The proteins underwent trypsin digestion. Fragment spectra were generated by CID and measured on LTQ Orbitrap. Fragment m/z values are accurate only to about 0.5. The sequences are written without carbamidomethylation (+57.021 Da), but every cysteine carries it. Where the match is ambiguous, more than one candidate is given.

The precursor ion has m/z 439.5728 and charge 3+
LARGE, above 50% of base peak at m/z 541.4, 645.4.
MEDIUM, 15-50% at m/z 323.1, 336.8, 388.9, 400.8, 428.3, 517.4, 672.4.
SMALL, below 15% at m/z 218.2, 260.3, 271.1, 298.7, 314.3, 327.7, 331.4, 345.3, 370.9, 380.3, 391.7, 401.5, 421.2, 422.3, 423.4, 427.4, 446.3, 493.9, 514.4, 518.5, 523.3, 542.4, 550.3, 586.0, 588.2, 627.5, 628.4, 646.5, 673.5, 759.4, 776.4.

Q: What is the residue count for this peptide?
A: Its length is 12 residues.

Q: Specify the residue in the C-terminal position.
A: Lysine, i.e. K.

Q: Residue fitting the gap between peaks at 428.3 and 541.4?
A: With a residue mass of 113.1, leucine or isoleucine (L/I) matches the gap of 113.1.

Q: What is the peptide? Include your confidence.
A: RAAELMQADLAK, probability 99%

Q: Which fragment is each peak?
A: 218.2 [y2], 314.3 [y3-NH3 or y6-H2O^2], 323.1 [y6^2], 327.7 [b6-H2O^2], 336.8 [b6^2], 388.9 [y7^2], 391.7 [b7-H2O^2], 400.8 [b7^2], 427.4 [b8-H2O^2], 428.3 [b4], 446.3 [y4], 517.4 [y5], 518.5 [y5 iso1], 523.3 [b5-H2O], 541.4 [b5], 542.4 [b5 iso1], 550.3 [b10^2], 586.0 [b11^2], 627.5 [y6-H2O], 628.4 [y6-NH3], 645.4 [y6], 646.5 [y6 iso1], 672.4 [b6], 673.5 [b6 iso1], 776.4 [y7]

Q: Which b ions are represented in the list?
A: b4, b5, b6, b7, b10 and b11.

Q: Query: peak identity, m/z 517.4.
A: That's y5 at m/z 517.4, in other words the last 5 residues (ADLAK), charge 1+.